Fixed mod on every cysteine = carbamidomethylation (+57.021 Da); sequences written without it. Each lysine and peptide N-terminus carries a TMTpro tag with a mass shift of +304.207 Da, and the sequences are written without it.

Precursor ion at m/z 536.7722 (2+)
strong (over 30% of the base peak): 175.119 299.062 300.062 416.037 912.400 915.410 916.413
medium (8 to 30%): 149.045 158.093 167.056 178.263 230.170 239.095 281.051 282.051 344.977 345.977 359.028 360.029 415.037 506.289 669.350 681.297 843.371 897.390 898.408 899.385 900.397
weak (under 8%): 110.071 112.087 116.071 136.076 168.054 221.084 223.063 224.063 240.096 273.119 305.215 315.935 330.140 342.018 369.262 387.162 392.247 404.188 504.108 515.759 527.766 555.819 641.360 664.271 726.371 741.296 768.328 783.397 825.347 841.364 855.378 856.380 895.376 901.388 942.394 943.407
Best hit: SGGYGGDR [secure]
Mods: only the fixed ones
Calculated monoisotopic mass: 1071.5270 Da
Precursor mass error: +2.7 ppm
Intensity explained: 19%
Bonds covered: 6 of 7
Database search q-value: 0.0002
Source protein: TAF15 RNA polymerase II, TATA box binding protein (TBP)-associated factor (Taf15, Q8BQ46)
Peak assignments:
175.12  y1 +R
404.19  y4 +GGD
681.30  y7 +GGY
392.25  b1 +S
506.29  b3 +GG
669.35  b4 +Y
726.37  b5 +G
783.40  b6 +G
898.41  b7 +D
158.09  y1-17
273.12  y2-17
330.14  y3-17
387.16  y4-17
664.27  y7-17
641.36  a4
527.77  prec-18^2
112.09  immonium R-17
136.08  immonium Y
305.22  whole tag

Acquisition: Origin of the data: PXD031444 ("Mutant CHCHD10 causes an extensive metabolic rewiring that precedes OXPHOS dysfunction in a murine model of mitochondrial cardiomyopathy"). The sample comes from Mus musculus. Sample details: material: heart. The digest was prepared with trypsin. Tandem mass spectra were obtained on Orbitrap Fusion Lumos by means of HCD fragmentation.